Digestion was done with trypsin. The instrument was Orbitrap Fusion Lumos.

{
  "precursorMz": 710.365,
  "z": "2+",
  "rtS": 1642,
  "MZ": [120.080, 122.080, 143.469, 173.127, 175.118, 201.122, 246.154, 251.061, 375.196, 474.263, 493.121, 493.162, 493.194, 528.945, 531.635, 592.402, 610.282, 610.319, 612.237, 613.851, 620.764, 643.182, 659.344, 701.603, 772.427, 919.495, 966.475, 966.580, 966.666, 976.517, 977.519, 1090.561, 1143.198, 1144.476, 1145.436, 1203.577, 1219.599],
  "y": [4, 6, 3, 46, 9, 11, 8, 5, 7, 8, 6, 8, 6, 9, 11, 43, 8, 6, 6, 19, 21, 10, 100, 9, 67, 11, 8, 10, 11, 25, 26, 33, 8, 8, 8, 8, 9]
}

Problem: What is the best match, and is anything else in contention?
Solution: SLENGFIGQVEAR
Est. probability: 99%

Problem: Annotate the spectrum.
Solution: immonium F at 120.080, a(2) at 173.127, y(1) at 175.118, b(2) at 201.122, y(2) at 246.154, y(3) at 375.196, y(4) at 474.263, y(6) at 659.344, y(7) at 772.427, y(8) at 919.495, y(9) at 976.517, y(9) isotope at 977.519, y(10) at 1090.561, y(11) at 1219.599

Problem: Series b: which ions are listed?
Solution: b2.

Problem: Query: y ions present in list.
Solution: y1, y2, y3, y4, y6, y7, y8, y9, y10 and y11.